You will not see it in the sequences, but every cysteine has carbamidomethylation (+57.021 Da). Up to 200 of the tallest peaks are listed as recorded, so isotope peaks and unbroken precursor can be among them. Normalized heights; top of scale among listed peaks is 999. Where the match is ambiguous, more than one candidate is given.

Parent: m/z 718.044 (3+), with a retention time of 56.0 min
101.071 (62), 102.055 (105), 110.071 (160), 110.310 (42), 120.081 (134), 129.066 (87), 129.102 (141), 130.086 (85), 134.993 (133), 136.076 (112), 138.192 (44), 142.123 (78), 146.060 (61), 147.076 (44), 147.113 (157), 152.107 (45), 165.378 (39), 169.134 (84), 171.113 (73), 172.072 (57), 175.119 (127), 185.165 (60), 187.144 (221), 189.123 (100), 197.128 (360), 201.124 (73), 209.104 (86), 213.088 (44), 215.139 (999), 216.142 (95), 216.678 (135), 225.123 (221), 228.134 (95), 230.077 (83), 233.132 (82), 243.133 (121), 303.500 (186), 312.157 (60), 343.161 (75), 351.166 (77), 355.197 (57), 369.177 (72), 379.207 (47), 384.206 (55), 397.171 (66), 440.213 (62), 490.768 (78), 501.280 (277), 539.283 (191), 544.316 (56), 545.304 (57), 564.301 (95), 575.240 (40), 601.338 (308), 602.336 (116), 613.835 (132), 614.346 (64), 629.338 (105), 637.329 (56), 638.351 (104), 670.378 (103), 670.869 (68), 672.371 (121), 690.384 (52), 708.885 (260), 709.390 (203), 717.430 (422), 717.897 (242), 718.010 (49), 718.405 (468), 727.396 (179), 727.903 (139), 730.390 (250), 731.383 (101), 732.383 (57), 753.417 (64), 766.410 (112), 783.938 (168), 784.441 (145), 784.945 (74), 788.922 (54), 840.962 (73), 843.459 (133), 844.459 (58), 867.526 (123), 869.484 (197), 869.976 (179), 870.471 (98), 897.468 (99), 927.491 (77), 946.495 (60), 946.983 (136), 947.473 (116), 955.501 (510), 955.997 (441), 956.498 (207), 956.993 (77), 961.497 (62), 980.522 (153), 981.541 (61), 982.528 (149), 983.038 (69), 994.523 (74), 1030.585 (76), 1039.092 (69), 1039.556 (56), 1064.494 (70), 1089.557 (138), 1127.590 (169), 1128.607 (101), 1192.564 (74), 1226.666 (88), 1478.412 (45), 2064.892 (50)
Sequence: EIGDGNLNLVFHITQPATGR (high, 99%)
Calculated mass: 2151.1073 Da; Backbone bonds with an ion: 14 of 19; Source protein: Methylthioribose kinase (mtnK, A0ABT6TDK9); Stretches of unproven order: E1-I2, G3-D4, P16-G19
Labelled peaks:
101.071 → imm. Q
102.055 → a1
110.071 → imm. H
120.081 → imm. F
171.113 → int(IG)
172.072 → int(GN)
175.119 → y1
215.139 → a2
216.142 → a2 13C
225.123 → b2-18
228.134 → int(NL)
230.077 → int(GDG)
243.133 → b2
343.161 → int(IGDG)
397.171 → b4-18
490.768 → y9^2+
501.280 → y5
564.301 → y10^2+
613.835 → y11^2+
629.338 → y6
670.378 → y12^2+
727.396 → y13^2+
727.903 → y13^2+ 13C
730.390 → y7
783.938 → y14^2+
784.441 → y14^2+ 13C
784.945 → y14^2+ 13C2
840.962 → y15^2+
843.459 → y8
844.459 → y8 13C
869.484 → y16^2+
946.495 → y18-18^2+
946.983 → y18-17^2+
955.501 → y18^2+
955.997 → y18^2+ 13C
956.498 → y18^2+ 13C2
956.993 → y18^2+ 13C3
980.522 → y9
1127.590 → y10
1226.666 → y11

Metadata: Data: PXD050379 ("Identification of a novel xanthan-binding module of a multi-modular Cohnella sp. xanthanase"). The sample material stems from Cohnella sp. Sample details: strain: 56 VKM B-36720; genome: JAZDQE000000000; material: culture supernatant (secretome); extract: in-gel tryptic digest. Digest: trypsin. Fragmentation by HCD; spectra measured on Q Exactive HF.